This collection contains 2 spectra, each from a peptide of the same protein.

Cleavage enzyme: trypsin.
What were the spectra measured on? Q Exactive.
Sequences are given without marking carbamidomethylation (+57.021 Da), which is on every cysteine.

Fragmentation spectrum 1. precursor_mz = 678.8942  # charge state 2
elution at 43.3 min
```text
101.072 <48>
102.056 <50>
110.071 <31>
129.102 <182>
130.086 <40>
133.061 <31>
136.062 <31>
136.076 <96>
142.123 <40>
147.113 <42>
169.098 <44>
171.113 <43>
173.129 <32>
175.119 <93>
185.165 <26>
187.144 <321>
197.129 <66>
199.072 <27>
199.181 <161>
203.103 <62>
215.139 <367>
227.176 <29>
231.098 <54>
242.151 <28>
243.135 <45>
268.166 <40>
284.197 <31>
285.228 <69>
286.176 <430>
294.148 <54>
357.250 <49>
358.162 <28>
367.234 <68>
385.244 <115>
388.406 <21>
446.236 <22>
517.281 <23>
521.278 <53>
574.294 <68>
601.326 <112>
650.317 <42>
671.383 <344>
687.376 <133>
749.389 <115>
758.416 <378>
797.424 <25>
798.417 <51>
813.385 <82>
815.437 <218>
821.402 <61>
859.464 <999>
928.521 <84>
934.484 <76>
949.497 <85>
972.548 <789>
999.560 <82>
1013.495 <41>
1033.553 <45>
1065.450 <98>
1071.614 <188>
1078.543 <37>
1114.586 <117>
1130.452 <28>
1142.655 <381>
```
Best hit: TIAVITSPTGAAVR
Reliability: 99%
Peaks accounted for:
m/z 171.113: AV internal
m/z 175.119: y1
m/z 187.144: a2
m/z 197.129: b2-H2O
m/z 215.139: b2
m/z 242.151: AAV internal
m/z 268.166: b3-H2O
m/z 284.197: IAV internal
m/z 286.176: b3
m/z 357.250: a4
m/z 367.234: b4-H2O
m/z 385.244: b4
m/z 671.383: y7
m/z 758.416: y8
m/z 859.464: y9
m/z 972.548: y10
m/z 1071.614: y11
m/z 1142.655: y12

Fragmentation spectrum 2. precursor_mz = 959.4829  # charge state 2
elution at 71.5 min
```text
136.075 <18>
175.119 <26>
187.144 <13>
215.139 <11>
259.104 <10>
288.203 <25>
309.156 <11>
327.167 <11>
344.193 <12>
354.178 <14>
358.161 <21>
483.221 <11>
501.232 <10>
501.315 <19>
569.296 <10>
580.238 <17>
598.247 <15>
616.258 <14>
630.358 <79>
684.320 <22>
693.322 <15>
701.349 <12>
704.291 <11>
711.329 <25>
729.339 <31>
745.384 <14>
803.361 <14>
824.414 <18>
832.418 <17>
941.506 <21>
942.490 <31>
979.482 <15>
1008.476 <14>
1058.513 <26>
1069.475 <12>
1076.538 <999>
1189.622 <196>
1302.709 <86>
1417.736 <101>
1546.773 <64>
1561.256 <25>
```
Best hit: GGGSLEDLLPFSDEQVVR
Reliability: 99%
Peaks accounted for:
m/z 175.119: y1
m/z 259.104: b4
m/z 354.178: b5-H2O
m/z 358.161: LED internal
m/z 483.221: b6-H2O
m/z 501.232: b6
m/z 501.315: y4
m/z 598.247: b7-H2O
m/z 616.258: b7
m/z 630.358: y5
m/z 701.349: a8
m/z 704.291: PFSDEQ internal
m/z 711.329: b8-H2O
m/z 729.339: b8
m/z 745.384: y6
m/z 824.414: b9-H2O
m/z 832.418: y7
m/z 979.482: y8
m/z 1076.538: y9
m/z 1189.622: y10
m/z 1302.709: y11
m/z 1417.736: y12
m/z 1546.773: y13

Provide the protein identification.
Exodeoxyribonuclease 7 large subunit (xseA, A0A0B7GQH9, Treponema phagedenis).

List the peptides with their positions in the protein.
TIAVITSPTGAAVR (136-149), GGGSLEDLLPFSDEQVVR (201-218).

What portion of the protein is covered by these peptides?
That is 32 of 393 residues, so 8%.